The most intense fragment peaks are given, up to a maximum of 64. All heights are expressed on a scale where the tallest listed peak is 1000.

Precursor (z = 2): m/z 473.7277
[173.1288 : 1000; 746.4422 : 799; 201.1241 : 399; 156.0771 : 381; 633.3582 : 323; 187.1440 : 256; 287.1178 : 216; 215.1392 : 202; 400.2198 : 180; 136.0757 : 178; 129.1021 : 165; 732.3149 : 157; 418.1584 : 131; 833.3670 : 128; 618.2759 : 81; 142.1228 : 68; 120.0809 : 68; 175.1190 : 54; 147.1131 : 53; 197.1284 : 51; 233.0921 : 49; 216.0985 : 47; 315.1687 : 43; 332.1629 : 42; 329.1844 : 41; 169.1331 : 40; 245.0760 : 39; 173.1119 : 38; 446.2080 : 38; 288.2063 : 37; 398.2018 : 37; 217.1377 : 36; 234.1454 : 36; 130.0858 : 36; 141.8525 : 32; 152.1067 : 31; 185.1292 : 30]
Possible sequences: {"LTNSLMMH": "99%"}
Formula: C39H67N11O12S2
Theoretical neutral mass: 945.4412 Da
Precursor error: -0.4 ppm
Share of listed intensity explained: 33%
Cleavages seen: 6 of 7
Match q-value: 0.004
Order not fixed by the main ion series: S4-L5
Fragment annotation: 156.0771 -> y(1) | 187.1440 -> a(2) | 197.1284 -> b(2)-18 | 215.1392 -> b(2) | 287.1178 -> y(2) | 315.1687 -> int. NSL | 329.1844 -> b(3) | 332.1629 -> int. SLM | 398.2018 -> b(4)-18 | 418.1584 -> y(3) | 446.2080 -> int. NSLM | 618.2759 -> y(5) | 732.3149 -> y(6) | 833.3670 -> y(7)

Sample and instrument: Organisms in this study: Spodoptera frugiperda and Trichoplusia ni. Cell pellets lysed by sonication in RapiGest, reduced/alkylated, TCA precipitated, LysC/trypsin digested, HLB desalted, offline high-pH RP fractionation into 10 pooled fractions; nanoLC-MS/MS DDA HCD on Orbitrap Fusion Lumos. The digest was prepared with trypsin. These are deconvoluted peaks, so an ion of higher charge, the precursor included, can appear at its 1+ m/z.